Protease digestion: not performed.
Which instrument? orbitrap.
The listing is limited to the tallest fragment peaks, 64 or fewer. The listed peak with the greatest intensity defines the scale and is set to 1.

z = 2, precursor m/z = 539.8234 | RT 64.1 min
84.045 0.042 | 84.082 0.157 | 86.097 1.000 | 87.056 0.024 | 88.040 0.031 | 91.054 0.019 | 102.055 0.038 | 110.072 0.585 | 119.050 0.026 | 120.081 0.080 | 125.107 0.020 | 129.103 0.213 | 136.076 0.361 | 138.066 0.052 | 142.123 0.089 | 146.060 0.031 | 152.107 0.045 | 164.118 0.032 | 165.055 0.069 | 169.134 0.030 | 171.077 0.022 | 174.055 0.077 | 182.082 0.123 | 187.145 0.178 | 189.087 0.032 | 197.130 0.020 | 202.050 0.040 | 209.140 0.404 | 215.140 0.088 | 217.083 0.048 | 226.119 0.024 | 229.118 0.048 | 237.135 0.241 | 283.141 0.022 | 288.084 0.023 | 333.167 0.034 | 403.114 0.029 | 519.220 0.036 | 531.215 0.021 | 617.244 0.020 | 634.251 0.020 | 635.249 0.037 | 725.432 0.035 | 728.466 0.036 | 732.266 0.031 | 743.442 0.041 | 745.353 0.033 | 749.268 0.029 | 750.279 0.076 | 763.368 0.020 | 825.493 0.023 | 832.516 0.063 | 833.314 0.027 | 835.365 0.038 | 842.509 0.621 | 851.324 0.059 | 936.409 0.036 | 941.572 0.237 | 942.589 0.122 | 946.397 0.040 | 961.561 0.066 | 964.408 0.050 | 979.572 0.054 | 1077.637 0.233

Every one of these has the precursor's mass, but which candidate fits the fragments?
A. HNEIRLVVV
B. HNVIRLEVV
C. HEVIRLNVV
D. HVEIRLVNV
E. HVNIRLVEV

Answer: E

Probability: 99%
Ions assigned: imm E-H2O 84.045 | imm L/I 86.097 | imm N 87.056 | imm E 102.055 | imm H 110.072 | a2 209.140 | y2-H2O 229.118 | b2 237.135 | b3-H2O 333.167 | y6 728.466 | b7 832.516 | y7 842.509 | y8 941.572 | b8 961.561